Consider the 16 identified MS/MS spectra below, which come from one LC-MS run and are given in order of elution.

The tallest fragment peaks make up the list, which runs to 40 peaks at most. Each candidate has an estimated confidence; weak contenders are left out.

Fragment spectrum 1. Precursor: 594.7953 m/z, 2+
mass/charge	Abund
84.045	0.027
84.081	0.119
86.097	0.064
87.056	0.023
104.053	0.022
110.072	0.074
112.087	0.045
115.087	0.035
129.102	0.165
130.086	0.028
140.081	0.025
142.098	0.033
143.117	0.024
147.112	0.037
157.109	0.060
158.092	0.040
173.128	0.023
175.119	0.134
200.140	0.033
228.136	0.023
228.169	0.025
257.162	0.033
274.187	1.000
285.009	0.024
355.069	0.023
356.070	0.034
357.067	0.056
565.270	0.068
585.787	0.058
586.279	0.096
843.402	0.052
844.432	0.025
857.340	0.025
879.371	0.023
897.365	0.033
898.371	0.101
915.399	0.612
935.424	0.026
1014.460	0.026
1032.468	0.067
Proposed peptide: RPENATMDVR [90%]
Modifications: none | Molecular formula: C47H81N17O17S
Ion assignments: 274.187 y2; 915.399 b8; 175.119 y1; 898.371 b8-NH3; 586.279 prec-NH3++; 1032.468 y9; 157.109 y1-H2O; 585.787 prec-H2O++; 112.087 Imm-R-NH3; 158.092 y1-NH3; 257.162 y2-NH3; 84.045 Imm-E-H2O; 935.424 y8; 1014.460 b9; 87.056 Imm-N; 104.053 Imm-M

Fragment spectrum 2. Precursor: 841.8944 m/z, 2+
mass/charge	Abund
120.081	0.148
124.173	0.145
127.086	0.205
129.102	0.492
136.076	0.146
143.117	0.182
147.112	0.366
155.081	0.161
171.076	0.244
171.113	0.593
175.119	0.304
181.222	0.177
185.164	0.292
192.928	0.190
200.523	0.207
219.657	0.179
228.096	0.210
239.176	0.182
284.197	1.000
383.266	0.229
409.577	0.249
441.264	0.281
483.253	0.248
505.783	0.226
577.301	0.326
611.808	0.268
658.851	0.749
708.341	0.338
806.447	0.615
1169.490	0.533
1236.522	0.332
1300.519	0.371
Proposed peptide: VAIVMGSDSDMPVM[Oxidation]SK [85%]; else anything else [15%]
Modifications: oxidation on M14 | Molecular formula: C69H119N17O25S3
Ion assignments: 284.197 b3; 171.113 b2; 1169.490 y11; 129.102 y1-H2O; 1300.519 y12; 147.112 y1; 708.341 y6; 1236.522 y12-CH4SO; 577.301 y5; 383.266 b4; 143.117 a2

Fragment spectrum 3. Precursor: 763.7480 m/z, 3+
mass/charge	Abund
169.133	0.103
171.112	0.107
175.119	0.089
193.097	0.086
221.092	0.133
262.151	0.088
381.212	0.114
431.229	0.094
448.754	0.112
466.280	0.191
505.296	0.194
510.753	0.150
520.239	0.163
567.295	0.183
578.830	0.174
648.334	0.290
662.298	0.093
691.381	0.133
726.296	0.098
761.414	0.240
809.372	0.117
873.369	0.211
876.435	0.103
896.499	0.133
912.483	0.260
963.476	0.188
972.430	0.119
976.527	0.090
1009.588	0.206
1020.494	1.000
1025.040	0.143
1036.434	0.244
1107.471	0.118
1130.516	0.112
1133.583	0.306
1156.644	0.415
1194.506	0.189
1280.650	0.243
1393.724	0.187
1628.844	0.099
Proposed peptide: KISHPVYALFIGSDIKEESR [99%]
Modifications: none | Molecular formula: C104H165N27O31
Ion assignments: 1020.494 y9; 1156.644 b10; 1133.583 y10; 648.334 y5; 912.483 y16++; 1280.650 y11; 761.414 y6; 1009.588 b9; 505.296 b9++; 466.280 b4; 963.476 y8; 1393.724 y12; 567.295 y10++; 578.830 b10++; 520.239 y4; 510.753 y9++; 896.499 b8; 691.381 int(PVYALF); 381.212 y6++; 448.754 b8++; 171.112 int(IG); 876.435 y7; 431.229 int(PVYA); 175.119 y1; 262.151 y2

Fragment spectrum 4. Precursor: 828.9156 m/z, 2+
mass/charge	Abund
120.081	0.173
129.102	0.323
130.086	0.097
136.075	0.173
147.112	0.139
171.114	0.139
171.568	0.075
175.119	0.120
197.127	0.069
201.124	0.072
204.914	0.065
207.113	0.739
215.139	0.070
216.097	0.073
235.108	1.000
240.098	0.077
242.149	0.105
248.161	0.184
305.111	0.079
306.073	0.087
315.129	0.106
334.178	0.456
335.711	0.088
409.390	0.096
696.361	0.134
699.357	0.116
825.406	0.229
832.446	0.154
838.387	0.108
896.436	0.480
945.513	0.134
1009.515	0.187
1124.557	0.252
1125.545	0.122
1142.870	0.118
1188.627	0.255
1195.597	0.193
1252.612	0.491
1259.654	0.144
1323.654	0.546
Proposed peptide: SFVAGADIAEM[Oxidation]STLTK [99%]
Modifications: oxidation on M11 | Molecular formula: C71H117N17O26S
Ion assignments: 235.108 b2; 207.113 a2; 1323.654 y13; 1252.612 y12; 896.436 y8; 334.178 b3; 129.102 y1-H2O; 1124.557 y10; 825.406 y7; 1195.597 y11; 1009.515 y9; 248.161 y2; 120.081 Imm-F; 832.446 y8-CH4SO; 1259.654 y13-CH4SO; 147.112 y1; 171.114 int(VA); 696.361 y6; 315.129 int(AGAD); 130.086 y1-NH3; 215.139 int(TL); 197.127 int(TL-H2O)

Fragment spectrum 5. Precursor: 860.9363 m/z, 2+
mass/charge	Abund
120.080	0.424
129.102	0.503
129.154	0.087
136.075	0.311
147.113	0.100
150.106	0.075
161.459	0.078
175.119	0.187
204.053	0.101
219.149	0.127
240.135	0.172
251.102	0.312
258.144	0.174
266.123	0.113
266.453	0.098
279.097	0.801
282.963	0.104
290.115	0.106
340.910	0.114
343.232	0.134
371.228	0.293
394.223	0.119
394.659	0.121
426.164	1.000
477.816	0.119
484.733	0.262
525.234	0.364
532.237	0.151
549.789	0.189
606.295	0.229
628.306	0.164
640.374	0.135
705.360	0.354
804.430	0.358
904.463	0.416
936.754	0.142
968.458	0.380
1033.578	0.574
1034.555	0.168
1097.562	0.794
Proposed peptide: DYFVVPEEHIVVM[Oxidation]K [90%]
Modifications: oxidation on M13 | Molecular formula: C80H121N17O23S
Ion assignments: 426.164 b3; 279.097 b2; 1097.562 y9; 129.102 y1-H2O; 120.080 Imm-F; 525.234 b4; 705.360 b12-H2O++; 251.102 a2; 136.075 Imm-Y; 606.295 b5-H2O; 147.113 y1

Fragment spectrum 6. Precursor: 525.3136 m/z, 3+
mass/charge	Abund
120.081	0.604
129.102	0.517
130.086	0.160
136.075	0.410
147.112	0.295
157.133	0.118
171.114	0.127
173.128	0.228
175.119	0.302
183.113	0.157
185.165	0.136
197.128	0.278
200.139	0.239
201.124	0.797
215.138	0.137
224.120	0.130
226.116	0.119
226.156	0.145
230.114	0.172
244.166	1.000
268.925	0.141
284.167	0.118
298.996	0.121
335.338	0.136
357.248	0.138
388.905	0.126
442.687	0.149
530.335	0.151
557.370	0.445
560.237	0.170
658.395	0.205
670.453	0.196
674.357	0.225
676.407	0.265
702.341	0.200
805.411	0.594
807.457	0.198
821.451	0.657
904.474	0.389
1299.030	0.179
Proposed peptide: KVVFESDVITVIPK [90%]
Modifications: none | Molecular formula: C74H124N16O21
Ion assignments: 244.166 y2; 120.081 Imm-F; 805.411 b7; 129.102 y1-H2O; 557.370 y5; 904.474 b8; 147.112 y1; 670.453 y6; 130.086 y1-NH3; 226.156 y2-H2O; 357.248 y3

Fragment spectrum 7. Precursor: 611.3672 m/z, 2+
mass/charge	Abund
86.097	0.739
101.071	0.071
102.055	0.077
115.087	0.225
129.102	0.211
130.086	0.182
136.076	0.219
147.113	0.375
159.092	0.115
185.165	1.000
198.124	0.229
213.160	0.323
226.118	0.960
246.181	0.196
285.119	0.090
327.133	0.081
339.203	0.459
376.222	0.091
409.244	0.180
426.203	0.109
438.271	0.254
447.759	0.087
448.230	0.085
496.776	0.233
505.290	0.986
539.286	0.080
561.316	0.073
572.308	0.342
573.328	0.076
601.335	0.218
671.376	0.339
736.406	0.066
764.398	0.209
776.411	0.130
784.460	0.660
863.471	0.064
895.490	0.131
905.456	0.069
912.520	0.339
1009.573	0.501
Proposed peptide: LVPQIVYYVK [99%]
Modifications: none | Molecular formula: C61H96N12O14
Ion assignments: 185.165 a2; 505.290 y8++; 226.118 int(PQ); 86.097 Imm-L/I; 784.460 y6; 1009.573 y8; 339.203 int(PQI); 147.113 y1; 572.308 y4; 671.376 y5; 912.520 y7; 213.160 b2; 438.271 b4; 496.776 y8-NH3++; 198.124 int(PQ-CO); 136.076 Imm-Y; 601.335 int(PQIVY); 129.102 y1-H2O; 764.398 int(PQIVYY); 246.181 y2; 130.086 y1-NH3; 409.244 y3; 895.490 y7-NH3; 426.203 int(VYY); 376.222 int(IVY); 327.133 int(YY); 539.286 int(IVYY); 101.071 Imm-Q

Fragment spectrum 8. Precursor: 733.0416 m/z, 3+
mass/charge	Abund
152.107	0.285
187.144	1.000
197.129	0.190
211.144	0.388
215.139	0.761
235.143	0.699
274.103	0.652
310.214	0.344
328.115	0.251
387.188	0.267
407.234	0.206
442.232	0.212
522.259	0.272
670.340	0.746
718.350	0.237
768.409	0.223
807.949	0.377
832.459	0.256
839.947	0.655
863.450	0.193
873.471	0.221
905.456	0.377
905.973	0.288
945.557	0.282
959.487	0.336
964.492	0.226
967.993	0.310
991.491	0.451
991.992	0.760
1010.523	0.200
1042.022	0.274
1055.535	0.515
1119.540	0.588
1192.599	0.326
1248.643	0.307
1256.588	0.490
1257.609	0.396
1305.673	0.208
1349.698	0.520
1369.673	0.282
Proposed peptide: LTGDMPLVLHGGTGIPDDM[Oxidation]IK as its M+1 isotope [90%]
Modifications: oxidation on M19 | Molecular formula: C95H158N24O31S2
Ion assignments: 187.144 a2; 215.139 b2; 991.992 y19++ iso1; 670.340 y6-CH4SO; 839.947 y16++; 274.103 int(TGD); 1119.540 y11; 1349.698 b14; 1055.535 y11-CH4SO; 1256.588 y12; 991.491 y19++; 211.144 int(PL); 807.949 y16-CH4SO++; 905.456 y17++; 310.214 int(PLV); 959.487 y19-CH4SO++; 1192.599 y12-CH4SO; 1369.673 y13; 1042.022 y20++; 522.259 y4; 387.188 b4; 328.115 int(PDD); 873.471 y17-CH4SO++; 1305.673 y13-CH4SO; 407.234 y3; 197.129 b2-H2O

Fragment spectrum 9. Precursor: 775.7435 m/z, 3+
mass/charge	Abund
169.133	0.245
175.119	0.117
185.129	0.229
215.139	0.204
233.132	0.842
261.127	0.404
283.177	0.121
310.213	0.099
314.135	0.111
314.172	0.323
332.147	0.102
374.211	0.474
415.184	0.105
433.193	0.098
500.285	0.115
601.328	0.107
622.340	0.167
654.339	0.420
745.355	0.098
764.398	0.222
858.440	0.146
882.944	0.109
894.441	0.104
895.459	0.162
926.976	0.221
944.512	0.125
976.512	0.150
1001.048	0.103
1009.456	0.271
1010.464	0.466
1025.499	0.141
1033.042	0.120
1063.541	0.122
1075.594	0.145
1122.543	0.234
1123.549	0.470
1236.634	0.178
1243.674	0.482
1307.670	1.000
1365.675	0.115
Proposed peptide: M[Oxidation]ILVTTETIPGKDFEALGM[Oxidation]VK [90%]
Modifications: oxidation on M1 and oxidation on M19 | Molecular formula: C103H173N23O33S2
Ion assignments: 1307.670 y12; 233.132 a2; 1243.674 y12-CH4SO; 374.211 b3; 654.339 y12++; 261.127 b2; 314.172 int(EAL); 926.976 y17++; 622.340 y12-CH4SO++; 976.512 y18++; 1025.499 y9; 944.512 y18-CH4SO++; 283.177 int(PGK); 1033.042 y19++; 314.135 int(TTE-H2O); 1001.048 y19-CH4SO++; 332.147 int(TTE); 310.213 b3-CH4SO; 433.193 int(TTET)

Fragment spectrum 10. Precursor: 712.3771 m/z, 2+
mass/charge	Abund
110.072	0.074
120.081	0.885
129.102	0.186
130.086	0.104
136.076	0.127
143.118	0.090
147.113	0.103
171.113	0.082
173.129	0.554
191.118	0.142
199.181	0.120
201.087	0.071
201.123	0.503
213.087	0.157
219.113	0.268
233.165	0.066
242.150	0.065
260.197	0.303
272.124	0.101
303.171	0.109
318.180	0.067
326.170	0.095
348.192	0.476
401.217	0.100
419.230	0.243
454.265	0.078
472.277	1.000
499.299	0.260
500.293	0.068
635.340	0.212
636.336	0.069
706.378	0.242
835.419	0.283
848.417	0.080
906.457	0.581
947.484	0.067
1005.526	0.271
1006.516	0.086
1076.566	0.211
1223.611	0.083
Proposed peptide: SLFAVAEAYPDLK [99%]
Modifications: none | Molecular formula: C67H102N14O20
Ion assignments: 472.277 y4; 120.081 Imm-F; 906.457 y8; 173.129 a2; 201.123 b2; 348.192 b3; 260.197 y2; 835.419 y7; 1005.526 y9; 219.113 int(FA); 419.230 b4; 706.378 y6; 635.340 y5; 1076.566 y10; 129.102 y1-H2O; 213.087 int(PD); 191.118 int(FA-CO); 136.076 Imm-Y; 130.086 y1-NH3; 147.113 y1; 272.124 int(AEA); 401.217 b4-H2O; 326.170 int(PDL); 143.118 int(AV-CO); 171.113 int(AV); 454.265 y4-H2O; 201.087 int(AE); 318.180 int(FAV); 242.150 int(AVA)

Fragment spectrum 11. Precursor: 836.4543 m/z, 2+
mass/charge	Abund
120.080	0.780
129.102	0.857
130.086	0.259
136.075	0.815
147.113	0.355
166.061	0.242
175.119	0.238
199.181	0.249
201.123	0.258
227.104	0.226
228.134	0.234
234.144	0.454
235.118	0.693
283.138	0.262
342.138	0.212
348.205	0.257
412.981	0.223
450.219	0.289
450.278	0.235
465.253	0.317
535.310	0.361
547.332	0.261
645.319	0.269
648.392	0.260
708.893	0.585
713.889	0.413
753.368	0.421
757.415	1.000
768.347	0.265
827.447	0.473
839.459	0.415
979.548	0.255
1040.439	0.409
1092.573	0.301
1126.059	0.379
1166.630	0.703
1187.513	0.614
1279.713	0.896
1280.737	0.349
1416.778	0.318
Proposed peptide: GTPHLEFELLSTLSK [99%]
Modifications: none | Molecular formula: C76H122N18O24
Ion assignments: 757.415 y13++; 1279.713 y11; 129.102 y1-H2O; 120.080 Imm-F; 1166.630 y10; 235.118 int(PH); 708.893 y12++; 827.447 prec-H2O++; 234.144 y2; 535.310 y5; 147.113 y1; 1416.778 y12; 648.392 y6; 130.086 y1-NH3; 201.123 int(LS); 348.205 int(PHL); 228.134 a3

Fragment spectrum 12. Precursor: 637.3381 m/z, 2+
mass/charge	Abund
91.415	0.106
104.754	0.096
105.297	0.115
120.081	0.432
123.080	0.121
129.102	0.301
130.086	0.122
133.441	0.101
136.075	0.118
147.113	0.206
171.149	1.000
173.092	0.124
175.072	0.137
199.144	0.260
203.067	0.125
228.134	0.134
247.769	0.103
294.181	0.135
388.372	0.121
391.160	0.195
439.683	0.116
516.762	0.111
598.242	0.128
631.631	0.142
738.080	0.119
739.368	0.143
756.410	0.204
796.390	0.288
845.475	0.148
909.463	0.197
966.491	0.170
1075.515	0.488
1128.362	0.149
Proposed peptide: VVGDFAIFMFK [90%]
Modifications: none | Molecular formula: C63H92N12O14S
Ion assignments: 171.149 a2; 120.081 Imm-F; 129.102 y1-H2O; 199.144 b2; 147.113 y1; 756.410 y6; 391.160 int(GDFA); 294.181 y2; 130.086 y1-NH3

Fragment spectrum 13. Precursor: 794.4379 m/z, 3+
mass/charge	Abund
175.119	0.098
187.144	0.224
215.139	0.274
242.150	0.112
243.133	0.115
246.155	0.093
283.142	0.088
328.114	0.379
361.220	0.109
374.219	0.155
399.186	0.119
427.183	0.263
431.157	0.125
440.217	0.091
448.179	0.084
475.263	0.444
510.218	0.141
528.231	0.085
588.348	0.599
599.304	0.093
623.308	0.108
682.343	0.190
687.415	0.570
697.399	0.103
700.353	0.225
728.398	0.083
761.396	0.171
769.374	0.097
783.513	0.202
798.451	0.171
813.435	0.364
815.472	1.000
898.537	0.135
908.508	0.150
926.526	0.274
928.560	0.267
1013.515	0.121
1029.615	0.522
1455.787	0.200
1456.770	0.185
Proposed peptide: TLIEQDLIPDDVTIQVLTQAR [99%]
Modifications: none | Molecular formula: C104H177N27O36
Ion assignments: 815.472 y7; 588.348 y5; 687.415 y6; 1029.615 y9; 475.263 y4; 328.114 int(PDD); 813.435 b7; 215.139 b2; 926.526 b8; 928.560 y8; 427.183 int(PDDV); 700.353 b6; 187.144 a2; 1455.787 y13; 682.343 b6-H2O; 798.451 y7-NH3; 374.219 y3; 908.508 b8-H2O; 243.133 int(IE); 242.150 int(IQ); 175.119 y1; 246.155 y2; 528.231 int(PDDVT); 728.398 y13++

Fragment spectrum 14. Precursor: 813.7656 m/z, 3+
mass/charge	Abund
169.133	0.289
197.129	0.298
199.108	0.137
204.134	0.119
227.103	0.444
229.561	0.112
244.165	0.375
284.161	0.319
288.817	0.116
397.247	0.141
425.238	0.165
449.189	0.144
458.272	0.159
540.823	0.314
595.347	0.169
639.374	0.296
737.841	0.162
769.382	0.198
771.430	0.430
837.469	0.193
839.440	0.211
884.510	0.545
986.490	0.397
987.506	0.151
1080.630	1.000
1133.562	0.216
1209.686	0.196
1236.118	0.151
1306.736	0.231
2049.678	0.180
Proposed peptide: SPVILESMEFPEPVIDVAIEPK [90%]
Modifications: none | Molecular formula: C112H179N23O35S
Ion assignments: 1080.630 y10; 884.510 y8; 227.103 int(PE); 771.430 y7; 986.490 b9; 244.165 y2; 284.161 b3; 540.823 y10++; 197.129 int(PV); 639.374 b6; 169.133 int(PV-CO); 1306.736 y12; 1133.562 b10; 839.440 b8-H2O; 1209.686 y11; 595.347 int(PVIDVA); 397.247 b4; 199.108 int(PE-CO)

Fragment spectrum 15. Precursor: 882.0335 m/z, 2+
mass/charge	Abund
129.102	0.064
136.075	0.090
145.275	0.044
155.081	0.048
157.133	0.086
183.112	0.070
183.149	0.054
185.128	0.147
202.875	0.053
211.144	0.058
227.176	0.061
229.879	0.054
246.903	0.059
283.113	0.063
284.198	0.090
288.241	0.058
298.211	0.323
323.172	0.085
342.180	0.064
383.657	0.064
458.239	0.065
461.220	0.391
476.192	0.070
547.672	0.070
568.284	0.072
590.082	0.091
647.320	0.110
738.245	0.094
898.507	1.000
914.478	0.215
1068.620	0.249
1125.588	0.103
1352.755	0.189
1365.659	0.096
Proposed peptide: AILIGGGIGIPPMLELAK [90%]
Modifications: none | Molecular formula: C82H143N19O21S
Ion assignments: 898.507 y8; 298.211 b3; 1068.620 y10; 1352.755 y14; 185.128 b2; 284.198 int(LIG); 157.133 a2; 129.102 y1-H2O; 227.176 int(IL); 211.144 int(IP); 183.149 int(IP-CO)

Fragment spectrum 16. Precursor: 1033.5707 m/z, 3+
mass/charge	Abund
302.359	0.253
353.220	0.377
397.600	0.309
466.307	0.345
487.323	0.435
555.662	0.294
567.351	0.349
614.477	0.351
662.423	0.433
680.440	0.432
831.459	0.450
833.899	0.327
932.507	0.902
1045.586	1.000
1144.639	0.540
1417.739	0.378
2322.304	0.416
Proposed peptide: TLPVGVILTLAAAGSETSDSAVLTNTEIQVK [90%]
Modifications: none | Molecular formula: C135H232N34O48
Ion assignments: 1045.586 y9; 932.507 y8; 1144.639 y10; 831.459 y7; 487.323 y4; 662.423 b7-H2O; 680.440 b7; 1417.739 y13; 353.220 int(PVGV); 567.351 b6

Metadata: The study's record names Anaerostipes caccae and Pseudoramibacter alactolyticus. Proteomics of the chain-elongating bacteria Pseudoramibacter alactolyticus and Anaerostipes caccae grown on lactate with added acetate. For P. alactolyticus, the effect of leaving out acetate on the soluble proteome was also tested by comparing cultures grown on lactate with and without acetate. Conditions of this sample: material: cells; time: mid-exponential phase. The digesting enzyme was trypsin. Which instrument and fragmentation? Q Exactive and HCD.